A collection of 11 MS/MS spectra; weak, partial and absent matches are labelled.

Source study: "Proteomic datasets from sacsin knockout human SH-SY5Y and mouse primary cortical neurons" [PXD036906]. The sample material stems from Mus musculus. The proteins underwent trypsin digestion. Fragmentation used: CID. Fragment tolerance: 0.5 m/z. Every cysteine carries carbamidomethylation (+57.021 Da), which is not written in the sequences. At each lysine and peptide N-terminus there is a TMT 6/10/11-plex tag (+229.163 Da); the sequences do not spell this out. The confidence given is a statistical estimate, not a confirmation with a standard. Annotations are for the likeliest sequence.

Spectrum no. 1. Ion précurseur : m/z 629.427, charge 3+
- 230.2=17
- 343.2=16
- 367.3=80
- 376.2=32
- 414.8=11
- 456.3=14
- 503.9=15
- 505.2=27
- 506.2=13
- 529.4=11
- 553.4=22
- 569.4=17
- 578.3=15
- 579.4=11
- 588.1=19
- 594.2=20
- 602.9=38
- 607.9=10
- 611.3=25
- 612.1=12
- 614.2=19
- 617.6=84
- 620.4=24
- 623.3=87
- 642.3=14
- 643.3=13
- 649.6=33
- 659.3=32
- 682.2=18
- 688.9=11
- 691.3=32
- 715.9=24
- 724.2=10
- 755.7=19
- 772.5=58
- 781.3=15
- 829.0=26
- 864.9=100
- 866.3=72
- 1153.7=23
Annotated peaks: 376.2 -> y1 +K, 367.3 -> y2++ +K, 503.9 -> y5++ +SAD, 553.4 -> y6++ +V, 602.9 -> y7++ +V, 659.3 -> y8++ +L, 715.9 -> y9++ +I, 772.5 -> y10++ +L, 343.2 -> b1 +I, 456.3 -> b2 +L, 569.4 -> b3 +I, 1153.7 -> b9, 623.3 -> p-H2O+++
First choice: ILILVVSADKK
ID confidence: 0.99
PTMs: only the fixed ones | Formula: C80[13C]12H163N16[15N]3O21 | Protein's organism: Mus musculus

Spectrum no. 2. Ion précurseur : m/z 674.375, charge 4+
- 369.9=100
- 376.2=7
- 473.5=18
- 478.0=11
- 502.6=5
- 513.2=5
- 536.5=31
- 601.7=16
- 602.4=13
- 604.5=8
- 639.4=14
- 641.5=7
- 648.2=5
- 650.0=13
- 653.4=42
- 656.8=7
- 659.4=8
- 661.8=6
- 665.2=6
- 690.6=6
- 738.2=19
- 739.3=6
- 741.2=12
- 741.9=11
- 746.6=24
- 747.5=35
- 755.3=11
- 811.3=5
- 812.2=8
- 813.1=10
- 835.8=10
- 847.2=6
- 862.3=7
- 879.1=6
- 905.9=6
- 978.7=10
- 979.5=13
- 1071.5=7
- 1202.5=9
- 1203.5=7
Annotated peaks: 376.2 -> y1 +K, 473.5 -> y2 +P, 641.5 -> y4 +PA, 369.9 -> y5++ +P, 513.2 -> y8++ +SAE, 812.2 -> y14++, 862.3 -> y15++ +V, 1071.5 -> b8, 536.5 -> b8++, 1202.5 -> b9 +M, 835.8 -> b14++, 879.1 -> b15++ +S, 979.5 -> b17++ +AE, 755.3 -> b5-NH3, 738.2 -> y13-H2O++ or y5, 1203.5 -> b9 isotope
First choice: QSTEPSIVMPSIGLSAEPPAPK
ID confidence: 0.90
PTMs: only the fixed ones | Formula: C114[13C]8H202N26[15N]2O37S | Protein's organism: Mus musculus

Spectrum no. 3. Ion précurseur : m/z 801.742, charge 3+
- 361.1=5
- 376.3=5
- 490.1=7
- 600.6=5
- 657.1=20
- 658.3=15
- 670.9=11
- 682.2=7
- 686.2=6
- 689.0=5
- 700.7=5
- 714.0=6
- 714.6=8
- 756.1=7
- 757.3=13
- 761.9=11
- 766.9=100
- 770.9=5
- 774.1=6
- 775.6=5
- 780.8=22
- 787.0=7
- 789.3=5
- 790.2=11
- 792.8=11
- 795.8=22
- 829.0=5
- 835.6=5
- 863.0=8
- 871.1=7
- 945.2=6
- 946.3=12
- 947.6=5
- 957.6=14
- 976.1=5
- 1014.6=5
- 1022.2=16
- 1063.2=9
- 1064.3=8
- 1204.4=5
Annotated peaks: 361.1 -> y2 +WR, 490.1 -> y3 +E, 863.0 -> y6 +EED, 976.1 -> y7 +I, 1063.2 -> y8 +S, 600.6 -> y9++ +H, 682.2 -> y10++ +Y, 686.2 -> b4, 670.9 -> b9++, 770.9 -> b11++ +SI, 957.6 -> b14++ +EED, 761.9 -> b11-H2O++, 795.8 -> p-H2O+++
First choice: LQNTLIQYHSIEEDEWR
ID confidence: 0.99
PTMs: only the fixed ones | Formula: C104[13C]4H164N27[15N]O34 | Protein's organism: Mus musculus

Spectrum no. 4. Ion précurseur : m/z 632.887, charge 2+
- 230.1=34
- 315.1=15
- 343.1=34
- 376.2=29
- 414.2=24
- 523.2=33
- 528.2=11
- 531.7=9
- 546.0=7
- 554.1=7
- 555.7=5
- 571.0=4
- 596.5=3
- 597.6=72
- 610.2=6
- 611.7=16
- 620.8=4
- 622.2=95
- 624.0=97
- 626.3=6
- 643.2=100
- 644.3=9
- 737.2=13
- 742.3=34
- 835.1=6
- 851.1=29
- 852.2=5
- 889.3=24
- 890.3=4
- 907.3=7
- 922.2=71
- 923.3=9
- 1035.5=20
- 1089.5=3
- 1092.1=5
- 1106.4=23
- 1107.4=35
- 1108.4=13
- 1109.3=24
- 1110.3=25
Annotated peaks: 376.2 -> y1 +K, 523.2 -> y2 +F, 622.2 -> y3 +V, 737.2 -> y4 +D, 851.1 -> y5 +N, 922.2 -> y6 +A, 343.1 -> b1 +I, 414.2 -> b2 +A, 528.2 -> b3 +N, 643.2 -> b4 +D, 742.3 -> b5 +V, 889.3 -> b6 +F, 626.3 -> b4-NH3, 315.1 -> a1, 624.0 -> p-H2O++, 644.3 -> b4 isotope, 852.2 -> y5 isotope, 890.3 -> b6 isotope, 923.3 -> y6 isotope
First choice: IANDVFK
ID confidence: 0.99
PTMs: only the fixed ones | Formula: C53[13C]8H99N11[15N]2O15 | Protein's organism: Mus musculus

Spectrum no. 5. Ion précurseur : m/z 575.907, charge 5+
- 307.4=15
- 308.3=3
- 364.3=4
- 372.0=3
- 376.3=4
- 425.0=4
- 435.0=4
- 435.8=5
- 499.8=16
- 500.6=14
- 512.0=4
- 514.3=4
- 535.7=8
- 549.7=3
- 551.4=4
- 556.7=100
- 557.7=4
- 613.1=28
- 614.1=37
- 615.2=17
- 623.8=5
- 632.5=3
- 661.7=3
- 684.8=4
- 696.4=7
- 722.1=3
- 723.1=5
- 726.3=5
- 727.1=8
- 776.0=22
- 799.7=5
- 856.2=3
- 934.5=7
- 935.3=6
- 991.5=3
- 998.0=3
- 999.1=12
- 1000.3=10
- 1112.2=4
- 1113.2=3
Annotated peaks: 776.0 -> y20+++, 551.4 -> b3 +HLA, 991.5 -> b15++
First choice: HLAGYEQQDAHEFLIAALDVLHR
ID confidence: 0.60

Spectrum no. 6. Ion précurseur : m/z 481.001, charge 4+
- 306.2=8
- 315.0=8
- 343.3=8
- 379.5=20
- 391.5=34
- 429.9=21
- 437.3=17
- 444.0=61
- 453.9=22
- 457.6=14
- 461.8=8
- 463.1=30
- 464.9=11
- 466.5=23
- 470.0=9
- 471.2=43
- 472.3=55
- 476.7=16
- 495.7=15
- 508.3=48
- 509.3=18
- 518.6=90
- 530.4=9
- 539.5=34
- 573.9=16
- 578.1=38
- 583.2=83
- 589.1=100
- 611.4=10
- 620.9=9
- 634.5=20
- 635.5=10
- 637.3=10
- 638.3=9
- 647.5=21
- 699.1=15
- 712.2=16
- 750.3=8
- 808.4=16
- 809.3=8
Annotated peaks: 306.2 -> y2 +MR, 437.3 -> y3 +M, 637.3 -> y5 +EA, 750.3 -> y6 +L, 453.9 -> y7++ +R, 518.6 -> y8++ +E, 647.5 -> y10++ +EE, 712.2 -> y11++ +E, 343.3 -> b1 +L, 379.5 -> b4++ +REE, 444.0 -> b5++ +E, 391.5 -> b7+++ +ER, 472.3 -> b9+++ +LE, 808.4 -> b11++ +AM, 539.5 -> b11+++, 611.4 -> b3-NH3, 471.2 -> a2, 508.3 -> y4 or b6++, 583.2 -> y9++ or b12+++, 476.7 -> p-H2O++++
First choice: LREEEERLEAMMR
ID confidence: 0.99
PTMs: only the fixed ones | Formula: C76[13C]4H138N23[15N]O26S2 | Protein's organism: Mus musculus

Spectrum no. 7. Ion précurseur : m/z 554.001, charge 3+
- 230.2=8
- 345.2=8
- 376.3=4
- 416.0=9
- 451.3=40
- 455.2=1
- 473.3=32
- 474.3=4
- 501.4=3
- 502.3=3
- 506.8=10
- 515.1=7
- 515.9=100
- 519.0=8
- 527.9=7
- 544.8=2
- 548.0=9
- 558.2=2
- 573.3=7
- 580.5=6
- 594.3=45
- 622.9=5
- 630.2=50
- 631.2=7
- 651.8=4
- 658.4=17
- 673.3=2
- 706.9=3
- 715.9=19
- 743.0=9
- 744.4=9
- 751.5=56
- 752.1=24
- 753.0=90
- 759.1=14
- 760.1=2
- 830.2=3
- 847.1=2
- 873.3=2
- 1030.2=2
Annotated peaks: 376.3 -> y1 +K, 473.3 -> y2 +P, 451.3 -> y4++ +AK, 515.9 -> y5++ +E, 573.3 -> y6++ +D, 622.9 -> y7++ +V, 658.4 -> y8++ +A, 345.2 -> b1 +D, 515.1 -> b3 +AV, 630.2 -> b4 +D, 759.1 -> b5 +E, 830.2 -> b6 +A, 594.3 -> b7++ +K, 506.8 -> y5-H2O++, 548.0 -> p-H2O+++, 474.3 -> y2 isotope, 631.2 -> b4 isotope, 760.1 -> b5 isotope
First choice: DAVDEAKPK
ID confidence: 0.99
PTMs: only the fixed ones | Formula: C65[13C]12H129N14[15N]3O22 | Protein's organism: Mus musculus

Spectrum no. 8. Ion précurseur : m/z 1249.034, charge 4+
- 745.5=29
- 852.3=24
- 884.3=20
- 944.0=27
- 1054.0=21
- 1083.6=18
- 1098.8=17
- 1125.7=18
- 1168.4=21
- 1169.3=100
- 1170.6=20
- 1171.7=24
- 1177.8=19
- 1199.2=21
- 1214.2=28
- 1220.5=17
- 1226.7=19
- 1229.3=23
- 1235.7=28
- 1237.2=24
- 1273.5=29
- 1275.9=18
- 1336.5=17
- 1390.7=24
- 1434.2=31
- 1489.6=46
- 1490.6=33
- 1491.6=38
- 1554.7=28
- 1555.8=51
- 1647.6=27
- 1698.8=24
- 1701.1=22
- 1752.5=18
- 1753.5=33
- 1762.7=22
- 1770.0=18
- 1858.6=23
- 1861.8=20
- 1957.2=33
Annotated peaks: 1083.6 -> y7, 944.0 -> y14++, 1554.7 -> y23++, 1752.5 -> y27++, 1169.3 -> y27+++, 1489.6 -> b11, 745.5 -> b11++, 1698.8 -> b13-NH3, 1490.6 -> b11 isotope
First choice: LNSGDWGCCPIPEAVCCSDNQHCCPQGFTCLAQGYCQK
ID confidence: 0.60

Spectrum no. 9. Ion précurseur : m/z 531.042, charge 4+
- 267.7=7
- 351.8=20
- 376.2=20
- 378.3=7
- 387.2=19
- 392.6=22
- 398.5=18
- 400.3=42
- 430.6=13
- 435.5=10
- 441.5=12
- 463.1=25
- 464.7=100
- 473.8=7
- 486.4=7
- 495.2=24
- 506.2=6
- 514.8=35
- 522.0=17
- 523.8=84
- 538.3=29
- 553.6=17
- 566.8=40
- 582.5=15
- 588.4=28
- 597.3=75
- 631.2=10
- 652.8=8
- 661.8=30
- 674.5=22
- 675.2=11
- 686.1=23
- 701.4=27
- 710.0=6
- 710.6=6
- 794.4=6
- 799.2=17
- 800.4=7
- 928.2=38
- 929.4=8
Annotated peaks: 376.2 -> y1 +K, 463.1 -> y2 +S, 267.7 -> y3++ +A, 351.8 -> y5++ +PA, 387.2 -> y6++ +A, 430.6 -> y7++ +S, 495.2 -> y8++ +E, 523.8 -> y9++ +G, 597.3 -> y10++ +F, 661.8 -> y11++ +E, 686.1 -> b4, 799.2 -> b5 +L, 400.3 -> b5++, 928.2 -> b6 +E, 464.7 -> b6++, 566.8 -> b8++ +FG, 631.2 -> b9++ +E, 674.5 -> b10++ +S, 794.4 -> b13++ +APA, 652.8 -> y11-H2O++, 701.4 -> b11-H2O++, 800.4 -> b5 isotope, 929.4 -> b6 isotope
First choice: EIDVLEFGESAPAASK
ID confidence: 0.99
PTMs: only the fixed ones | Formula: C89[13C]8H155N19[15N]2O31 | Protein's organism: Mus musculus

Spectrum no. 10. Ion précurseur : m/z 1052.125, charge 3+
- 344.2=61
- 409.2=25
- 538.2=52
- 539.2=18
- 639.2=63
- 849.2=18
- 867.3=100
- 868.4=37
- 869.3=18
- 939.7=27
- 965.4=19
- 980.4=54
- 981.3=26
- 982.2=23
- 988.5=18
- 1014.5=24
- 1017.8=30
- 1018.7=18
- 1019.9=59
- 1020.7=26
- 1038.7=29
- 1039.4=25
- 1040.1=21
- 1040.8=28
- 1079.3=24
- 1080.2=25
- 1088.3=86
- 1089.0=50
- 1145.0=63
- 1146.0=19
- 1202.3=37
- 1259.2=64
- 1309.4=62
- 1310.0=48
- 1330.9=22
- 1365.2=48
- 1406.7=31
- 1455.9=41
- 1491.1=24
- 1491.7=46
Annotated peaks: 409.2 -> y3 +YAR, 538.2 -> y4 +E, 639.2 -> y5 +T, 867.3 -> y7 +DL, 980.4 -> y8 +L, 1017.8 -> y17++, 344.2 -> b1 +N, 849.2 -> b12++, 1038.7 -> b15++ +SYE, 1088.3 -> b16++ +V, 1145.0 -> b17++ +L, 1202.3 -> b18++ +D, 1491.1 -> b23++, 1309.4 -> y21++ or b20++, 539.2 -> y4 isotope, 868.4 -> y7 isotope, 981.3 -> y8 isotope
First choice: NPPPQDY(+79.97)ESDDESYEVLDLTEYAR
ID confidence: 0.35
Runners-up: NPPPQDYESDDES(+79.97)YEVLDLTEYAR, probability 0.25; NPPPQDYES(+79.97)DDESYEVLDLTEYAR, probability 0.25; NPPPQDYESDDESY(+79.97)EVLDLTEYAR, probability 0.10
Too few site-determining ions to place the modification firmly.
Protein's organism: Mus musculus

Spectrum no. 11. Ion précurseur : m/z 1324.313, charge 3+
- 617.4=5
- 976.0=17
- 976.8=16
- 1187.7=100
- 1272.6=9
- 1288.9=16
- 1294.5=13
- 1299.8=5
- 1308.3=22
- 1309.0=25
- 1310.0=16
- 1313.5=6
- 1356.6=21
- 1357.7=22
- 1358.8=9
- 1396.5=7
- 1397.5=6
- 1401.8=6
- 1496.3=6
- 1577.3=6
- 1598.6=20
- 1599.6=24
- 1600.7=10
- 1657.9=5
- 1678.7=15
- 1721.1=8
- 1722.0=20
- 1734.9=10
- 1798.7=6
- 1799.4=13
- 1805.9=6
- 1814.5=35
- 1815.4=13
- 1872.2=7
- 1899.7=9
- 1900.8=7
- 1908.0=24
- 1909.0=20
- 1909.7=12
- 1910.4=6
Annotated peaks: 617.4 -> y3 +LQK, 1356.6 -> y10, 976.0 -> y15++, 1577.3 -> y25++, 1721.1 -> y28++ +GAC, 1396.5 -> b11, 1598.6 -> b13 +SD, 1308.3 -> b21++, 1798.7 -> b30++, 1357.7 -> y10 isotope, 1397.5 -> b11 isotope, 1599.6 -> b13 isotope
First choice: DGEGACYTSLISDVCYPPREDSAYFTGILQK
ID confidence: 0.90
PTMs: only the fixed ones | Formula: C169[13C]8H270N40[15N]2O57S2 | Protein's organism: Mus musculus